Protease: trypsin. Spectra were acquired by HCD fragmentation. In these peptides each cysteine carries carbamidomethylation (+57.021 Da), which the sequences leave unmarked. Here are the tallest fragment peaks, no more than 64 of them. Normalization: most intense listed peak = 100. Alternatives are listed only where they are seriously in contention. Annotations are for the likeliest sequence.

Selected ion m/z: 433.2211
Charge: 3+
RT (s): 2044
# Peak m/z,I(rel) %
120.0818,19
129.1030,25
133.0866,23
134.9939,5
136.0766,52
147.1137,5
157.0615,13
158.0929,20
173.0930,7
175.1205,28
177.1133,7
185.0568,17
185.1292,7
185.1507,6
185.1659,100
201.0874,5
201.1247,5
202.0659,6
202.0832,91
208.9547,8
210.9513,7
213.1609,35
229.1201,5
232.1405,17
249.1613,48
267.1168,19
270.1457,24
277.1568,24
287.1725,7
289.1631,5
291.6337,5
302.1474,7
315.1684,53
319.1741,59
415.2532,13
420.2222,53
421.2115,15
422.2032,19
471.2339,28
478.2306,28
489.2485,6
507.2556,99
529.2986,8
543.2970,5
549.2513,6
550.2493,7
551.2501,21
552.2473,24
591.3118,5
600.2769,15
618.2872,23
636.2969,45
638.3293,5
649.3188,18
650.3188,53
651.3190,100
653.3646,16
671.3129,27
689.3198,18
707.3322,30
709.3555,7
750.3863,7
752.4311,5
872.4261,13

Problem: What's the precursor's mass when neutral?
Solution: (m/z − 1.00728) × 3 = 1296.641 Da.

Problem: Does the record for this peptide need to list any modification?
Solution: Modifications to report: none.

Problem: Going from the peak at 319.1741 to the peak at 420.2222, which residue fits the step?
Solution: The gap is 101.0481, which matches threonine (T), residue mass 101.0477.

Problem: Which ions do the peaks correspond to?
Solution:
507.2556	y5
202.0832	b2
319.1741	y3
420.2222	y4
315.1684	b3
136.0766	immonium Y
249.1613	int(LY-CO)
636.2969	y6
707.3322	y7
175.1205	y1
478.2306	b4
277.1568	int(LY)
618.2872	y6-H2O
158.0929	y1-NH3
689.3198	y7-H2O
185.0568	b2-NH3
232.1405	y2
302.1474	y3-NH3
185.1292	int(IA)
173.0930	int(AE-CO)
287.1725	a3
489.2485	y5-H2O
201.0874	int(AE)
591.3118	b5

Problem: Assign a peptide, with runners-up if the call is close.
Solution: SNLYIAESTSGR
Conf.: high